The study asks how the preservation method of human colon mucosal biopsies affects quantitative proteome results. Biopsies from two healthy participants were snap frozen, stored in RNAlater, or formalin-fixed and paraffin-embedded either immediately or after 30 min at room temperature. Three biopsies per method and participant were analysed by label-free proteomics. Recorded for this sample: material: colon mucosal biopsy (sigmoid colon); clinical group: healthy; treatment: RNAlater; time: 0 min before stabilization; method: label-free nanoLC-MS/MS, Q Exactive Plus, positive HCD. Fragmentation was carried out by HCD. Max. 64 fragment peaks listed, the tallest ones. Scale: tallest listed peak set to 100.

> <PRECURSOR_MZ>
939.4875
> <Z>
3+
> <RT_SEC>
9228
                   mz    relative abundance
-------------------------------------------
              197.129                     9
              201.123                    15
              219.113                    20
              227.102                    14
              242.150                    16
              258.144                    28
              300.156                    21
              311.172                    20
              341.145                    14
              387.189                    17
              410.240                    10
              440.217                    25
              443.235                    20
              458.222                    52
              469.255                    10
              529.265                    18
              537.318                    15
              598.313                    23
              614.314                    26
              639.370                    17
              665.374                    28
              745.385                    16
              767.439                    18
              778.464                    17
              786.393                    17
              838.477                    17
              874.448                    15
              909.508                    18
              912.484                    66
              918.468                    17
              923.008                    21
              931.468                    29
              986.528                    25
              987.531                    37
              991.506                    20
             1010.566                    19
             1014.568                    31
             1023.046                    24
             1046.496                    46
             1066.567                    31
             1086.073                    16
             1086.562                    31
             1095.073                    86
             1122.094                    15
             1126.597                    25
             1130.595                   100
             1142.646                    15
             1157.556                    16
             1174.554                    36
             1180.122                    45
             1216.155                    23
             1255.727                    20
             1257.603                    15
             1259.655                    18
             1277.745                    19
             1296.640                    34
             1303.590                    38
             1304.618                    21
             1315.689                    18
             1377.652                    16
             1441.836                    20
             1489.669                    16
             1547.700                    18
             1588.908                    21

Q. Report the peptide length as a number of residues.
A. A total of 29 residues.

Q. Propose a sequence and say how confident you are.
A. VAESAVAGSAEANAFSVLQHVLGAGPHVK
Probability correct: 0.90
Alternatives: none found

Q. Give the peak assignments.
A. 219.113 (internal AF) | 242.150 (internal LQ) | 258.144 (internal SAV) | 300.156 (b3+) | 387.189 (b4+) | 440.217 (b5-H2O+) | 458.222 (b5+) | 537.318 (y5+) | 665.374 (y7+) | 778.464 (y8+) | 923.008 (y18++) | 987.531 (y19++) | 1014.568 (y10+) | 1023.046 (y20++) | 1066.567 (y21++) | 1086.073 (y22-H2O++) | 1086.562 (y22-NH3++) | 1095.073 (y22++) | 1122.094 (y23-NH3++) | 1130.595 (y23++) | 1142.646 (y11+) | 1157.556 (b13+) | 1180.122 (y24++) | 1255.727 (y12+) | 1441.836 (y14+) | 1588.908 (y15+)

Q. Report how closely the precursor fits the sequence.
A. Theoretical m/z 939.4945; mass error -7.5 ppm.

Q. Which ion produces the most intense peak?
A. The identity of the m/z 1130.595 peak is y23++: the last 23 residues (AGSAEANAFSVLQHVLGAGPHVK), charge 2+.